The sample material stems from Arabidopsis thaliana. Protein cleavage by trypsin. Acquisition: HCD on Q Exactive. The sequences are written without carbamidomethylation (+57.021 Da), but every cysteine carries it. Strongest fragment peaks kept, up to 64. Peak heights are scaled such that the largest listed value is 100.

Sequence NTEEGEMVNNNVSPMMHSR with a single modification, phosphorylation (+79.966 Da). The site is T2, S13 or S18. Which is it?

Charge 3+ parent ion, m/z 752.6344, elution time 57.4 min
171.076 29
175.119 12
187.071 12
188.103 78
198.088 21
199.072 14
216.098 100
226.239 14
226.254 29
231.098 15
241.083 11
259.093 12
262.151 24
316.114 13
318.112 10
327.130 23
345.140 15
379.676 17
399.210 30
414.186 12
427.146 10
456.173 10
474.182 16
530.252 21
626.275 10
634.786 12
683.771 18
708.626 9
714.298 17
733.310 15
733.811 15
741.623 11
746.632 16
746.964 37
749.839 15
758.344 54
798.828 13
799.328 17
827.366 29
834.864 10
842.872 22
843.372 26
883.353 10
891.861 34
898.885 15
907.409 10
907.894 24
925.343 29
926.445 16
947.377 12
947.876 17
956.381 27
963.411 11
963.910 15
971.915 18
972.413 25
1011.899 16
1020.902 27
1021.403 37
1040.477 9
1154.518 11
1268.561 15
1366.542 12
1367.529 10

Ion evidence (y2 at 262.151, y3 at 399.210 and y6 at 758.344) fits S13, not S18. ion(s): b2 at 216.098, y15 2+ at 891.861 and y7 at 925.343 | fits: S13 | does not fit: T2. The modification is assigned to S13: NTEEGEMVNNNVS[Phospho]PMMHSR.

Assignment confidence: firm
Peaks accounted for: 175.119 [y1]; 187.071 [internal EG]; 188.103 [a2]; 198.088 [b2-H2O]; 199.072 [b2-NH3]; 216.098 [b2]; 231.098 [internal TE]; 241.083 [internal EE-H2O]; 259.093 [internal EE]; 262.151 [y2]; 316.114 [internal EEG]; 318.112 [internal GEM]; 327.130 [b3-H2O]; 345.140 [b3]; 379.676 [y6 2+]; 399.210 [y3]; 414.186 [y7-H3PO4 2+]; 456.173 [b4-H2O]; 474.182 [b4]; 530.252 [y4]; 634.786 [y11-H3PO4 2+]; 683.771 [y11 2+]; 733.310 [y12 2+]; 733.811 [y12 2+ iso1]; 746.632 [precursor-H2O 3+]; 746.964 [precursor-NH3 3+]; 749.839 [y13-H3PO4 2+]; 758.344 [y6]; 798.828 [y13 2+]; 799.328 [y13 2+ iso1]; 827.366 [y7-H3PO4]; 842.872 [y15-H3PO4 2+]; 843.372 [y15-H3PO4 2+ iso1]; 883.353 [y15-NH3 2+]; 891.861 [y15 2+]; 925.343 [y7]; 947.377 [y16-H2O 2+]; 947.876 [y16-NH3 2+]; 956.381 [y16 2+]; 971.915 [y17-H3PO4 2+]; 972.413 [y17-H3PO4 2+ iso1]; 1011.899 [y17-H2O 2+]; 1020.902 [y17 2+]; 1021.403 [y17 2+ iso1]; 1040.477 [y9-H3PO4]; 1154.518 [y10-H3PO4]; 1268.561 [y11-H3PO4]; 1366.542 [y11]